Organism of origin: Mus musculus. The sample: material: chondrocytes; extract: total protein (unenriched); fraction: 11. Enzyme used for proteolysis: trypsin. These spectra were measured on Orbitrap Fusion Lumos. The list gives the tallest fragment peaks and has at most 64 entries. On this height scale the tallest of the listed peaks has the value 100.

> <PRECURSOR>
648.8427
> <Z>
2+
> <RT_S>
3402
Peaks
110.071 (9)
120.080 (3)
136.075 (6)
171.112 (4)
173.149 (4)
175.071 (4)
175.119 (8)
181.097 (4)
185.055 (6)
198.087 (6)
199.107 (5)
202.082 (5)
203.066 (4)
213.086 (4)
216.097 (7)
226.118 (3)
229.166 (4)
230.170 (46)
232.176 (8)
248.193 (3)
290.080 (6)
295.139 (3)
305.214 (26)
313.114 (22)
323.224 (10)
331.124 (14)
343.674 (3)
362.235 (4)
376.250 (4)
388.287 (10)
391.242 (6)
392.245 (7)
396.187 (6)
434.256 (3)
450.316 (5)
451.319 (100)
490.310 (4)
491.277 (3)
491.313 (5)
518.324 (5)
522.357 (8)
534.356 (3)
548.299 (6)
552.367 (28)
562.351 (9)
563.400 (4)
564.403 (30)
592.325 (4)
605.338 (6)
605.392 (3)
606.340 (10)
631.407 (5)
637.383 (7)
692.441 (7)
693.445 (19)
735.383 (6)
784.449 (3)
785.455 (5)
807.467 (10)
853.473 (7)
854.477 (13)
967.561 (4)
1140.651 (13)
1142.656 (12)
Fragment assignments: 451.319 -> y1, 564.403 -> y2, 693.445 -> y3, 853.473 -> y4, 203.066 -> b2, 331.124 -> b3, 185.055 -> b2-H2O, 313.114 -> b3-H2O, 175.071 -> a2, 305.214 -> tag ion
Possible peptides:
#1 DSQIC(+57.02)ELK(+304.21), 99%
PTMs: carbamidomethylation on C5 and a TMTpro tag on K8
Chemical formula: C48[13C]7H94N12[15N]2O19S
Calculated mass: 1295.6716 Da
Error: -0.6 ppm
Bond coverage: 6 of 7
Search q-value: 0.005
Order not fixed by the main ion series: D1-S2